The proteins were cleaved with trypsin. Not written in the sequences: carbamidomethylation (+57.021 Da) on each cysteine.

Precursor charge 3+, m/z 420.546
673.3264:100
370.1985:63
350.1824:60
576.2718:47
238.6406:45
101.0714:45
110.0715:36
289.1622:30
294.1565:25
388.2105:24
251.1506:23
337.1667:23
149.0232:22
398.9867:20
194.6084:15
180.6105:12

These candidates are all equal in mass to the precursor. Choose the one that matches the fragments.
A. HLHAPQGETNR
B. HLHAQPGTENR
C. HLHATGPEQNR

Candidate B.

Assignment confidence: 0.99
Peak assignments: 289.1622 is y2; 576.2718 is y5; 673.3264 is y6; 337.1667 is y6++; 251.1506 is b2; 388.2105 is b3; 194.6084 is b3++; 294.1565 is b5++; 370.1985 is b3-H2O; 101.0714 is immonium Q; 110.0715 is immonium H